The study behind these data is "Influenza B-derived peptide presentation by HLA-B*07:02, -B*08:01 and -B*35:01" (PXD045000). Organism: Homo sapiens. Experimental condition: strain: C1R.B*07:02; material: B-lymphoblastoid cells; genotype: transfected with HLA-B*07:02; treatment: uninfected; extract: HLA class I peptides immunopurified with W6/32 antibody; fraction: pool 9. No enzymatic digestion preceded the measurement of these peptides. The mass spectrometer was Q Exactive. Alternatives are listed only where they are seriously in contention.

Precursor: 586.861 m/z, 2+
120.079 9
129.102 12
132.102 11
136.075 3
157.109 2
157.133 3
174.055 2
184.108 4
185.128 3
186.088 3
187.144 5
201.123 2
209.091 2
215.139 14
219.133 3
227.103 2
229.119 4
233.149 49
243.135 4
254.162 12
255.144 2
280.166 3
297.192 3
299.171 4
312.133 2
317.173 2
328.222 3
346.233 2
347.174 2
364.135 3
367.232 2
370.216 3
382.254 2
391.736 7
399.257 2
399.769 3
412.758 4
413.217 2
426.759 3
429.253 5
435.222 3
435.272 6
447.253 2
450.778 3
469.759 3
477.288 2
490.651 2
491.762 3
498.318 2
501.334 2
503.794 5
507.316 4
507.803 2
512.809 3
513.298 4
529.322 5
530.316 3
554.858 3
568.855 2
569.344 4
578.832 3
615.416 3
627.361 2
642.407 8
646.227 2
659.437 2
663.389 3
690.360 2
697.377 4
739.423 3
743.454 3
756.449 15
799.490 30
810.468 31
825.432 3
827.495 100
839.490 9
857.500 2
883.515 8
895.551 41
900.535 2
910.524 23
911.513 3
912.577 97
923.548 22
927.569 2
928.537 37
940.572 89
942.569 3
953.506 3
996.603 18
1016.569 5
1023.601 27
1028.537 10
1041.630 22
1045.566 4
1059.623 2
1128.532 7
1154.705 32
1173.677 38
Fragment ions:
m/z 120.079: immonium F
m/z 132.102: y1
m/z 157.133: int. AL-CO
m/z 185.128: int. AL
m/z 186.088: int. NA
m/z 215.139: y2-H2O
m/z 233.149: y2
m/z 254.162: b2
m/z 299.171: int. LNA
m/z 328.222: y3-H2O
m/z 346.233: y3
m/z 370.216: b6-NH3^2+
m/z 382.254: b3
m/z 399.257: y4-H2O
m/z 513.298: y5-H2O
m/z 529.322: b4
m/z 642.407: b5
m/z 739.423: b6-NH3
m/z 756.449: b6
m/z 799.490: a7
m/z 810.468: b7-NH3
m/z 827.495: b7
m/z 912.577: a8
m/z 923.548: b8-NH3
m/z 940.572: b8
m/z 1023.601: b9-H2O
Peptide call: RPKFLNALTL
Chance of being right: 0.99
Not ruled out: n/a
Modifications: none; Monoisotopic mass: 1171.7077 Da; Backbone bonds with an ion: 8 of 9; Neutral mass: 1171.707 Da; Residues whose order the peaks leave open: R1-P2